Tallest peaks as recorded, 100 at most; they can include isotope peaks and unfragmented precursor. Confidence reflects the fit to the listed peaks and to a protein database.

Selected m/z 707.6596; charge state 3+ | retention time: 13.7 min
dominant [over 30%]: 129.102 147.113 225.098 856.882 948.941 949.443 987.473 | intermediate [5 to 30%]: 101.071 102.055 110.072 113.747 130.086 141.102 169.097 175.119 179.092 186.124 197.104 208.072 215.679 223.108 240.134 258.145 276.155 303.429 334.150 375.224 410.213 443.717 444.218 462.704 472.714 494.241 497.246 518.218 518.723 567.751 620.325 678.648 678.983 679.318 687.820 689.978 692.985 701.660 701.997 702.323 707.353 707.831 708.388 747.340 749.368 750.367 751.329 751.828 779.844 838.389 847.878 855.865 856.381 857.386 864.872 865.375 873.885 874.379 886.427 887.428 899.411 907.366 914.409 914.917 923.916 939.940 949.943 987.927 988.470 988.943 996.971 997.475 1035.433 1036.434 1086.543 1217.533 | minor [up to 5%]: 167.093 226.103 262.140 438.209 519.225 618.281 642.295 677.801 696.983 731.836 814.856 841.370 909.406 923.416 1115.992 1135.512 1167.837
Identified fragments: 225.098 b2, 948.941 y16++, 147.113 y1, 987.473 y9, 949.443 y16++ 13C, 129.102 y1-H2O, 856.882 y15++ 13C, 130.086 y1-NH3, 110.072 immonium H, 856.381 y15++, 749.368 y7, 886.427 y8, 988.470 y9 13C, 258.145 y2-H2O, 518.218 b8++, 949.943 y16++ 13C2, 620.325 y6, 276.155 y2, 197.104 a2, 865.375 b15-H2O++ 13C, 678.983 y17+++ 13C, 443.717 y8++, 701.660 precursor-H2O+++, 864.872 b15-H2O++, 987.927 b17++, 751.828 b12++ 13C, 518.723 b8++ 13C, 678.648 y17+++, 1035.433 b8, 494.241 y9++, 679.318 y17+++ 13C2, 847.878 y15-NH3++, 444.218 y8++ 13C, 701.997 precursor-H2O+++ 13C, 410.213 b3, 914.917 b16-H2O++ 13C, 751.329 b12++, 857.386 y15++ 13C2, 1036.434 b8 13C, 1086.543 y10, 887.428 y8 13C, 102.055 immonium E, 939.940 y16-H2O++, 497.246 b4, 101.071 immonium Q, 907.366 b7, 873.885 b15++, 779.844 b13++, 914.409 b16-H2O++, 687.820 y12++, 874.379 b15++ 13C, 567.751 b9++, 1217.533 b10-H2O, 375.224 y3, 747.340 b6, 923.916 b16++ 13C, 750.367 y7 13C, 642.295 b5-H2O, 519.225 b8++ 13C2, 226.103 b2 13C, 618.281 b10++, 677.801 b11-H2O++, 923.416 b16++
Best hit: SHK[Carbamidomethyl]SYSC[Carbamidomethyl]QVTHEGSTVEK [90%]
Molecular formula: C87H137N27O33S
Mass error: -1.1 ppm
Matched intensity: 77%
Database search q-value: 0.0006
Protein: Immunoglobulin lambda constant 3 (IGLC3, P0DOY3)
Taxon: Homo sapiens
Precursor neutral mass: 2119.957 Da
Order not shown by the fragments: Y5-S6, S14-T15

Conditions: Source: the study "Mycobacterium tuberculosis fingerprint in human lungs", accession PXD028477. The study's record names Homo sapiens and Mycobacterium tuberculosis H37Rv. The sample: material: exhaled breath condensate; extract: total protein, trypsin digest. Digested with trypsin. Measurements were performed with Q Exactive HF-X as the instrument.